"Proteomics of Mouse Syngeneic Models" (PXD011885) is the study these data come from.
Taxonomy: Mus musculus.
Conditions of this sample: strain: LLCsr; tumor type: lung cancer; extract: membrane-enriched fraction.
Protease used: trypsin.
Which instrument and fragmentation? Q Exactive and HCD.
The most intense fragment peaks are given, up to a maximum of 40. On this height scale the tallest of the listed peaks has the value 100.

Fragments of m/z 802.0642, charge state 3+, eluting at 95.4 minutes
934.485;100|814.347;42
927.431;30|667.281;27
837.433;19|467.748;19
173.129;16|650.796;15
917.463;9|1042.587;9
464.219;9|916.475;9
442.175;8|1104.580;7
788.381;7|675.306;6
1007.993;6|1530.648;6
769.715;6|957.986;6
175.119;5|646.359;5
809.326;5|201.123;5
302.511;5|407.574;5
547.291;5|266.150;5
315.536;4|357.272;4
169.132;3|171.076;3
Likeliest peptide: [Acetyl]-SHNSQAFLSTNAGLPPSYETIK 90%
Modified residues: acetylation on the N-terminus; Elemental formula: C106H162N28O36; Error: +0.0 ppm; Intensity explained: 75%; Bonds covered: 6 of 21; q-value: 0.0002
Ion assignments:
mz,ion
173.129,internal LS-CO
201.123,internal LS
464.219,b8^2
467.748,y8^2
650.796,b12^2
667.281,b6
814.347,b7
837.433,y7
916.475,y8-H2O
917.463,y8-NH3
927.431,b8
934.485,y8
1104.580,y10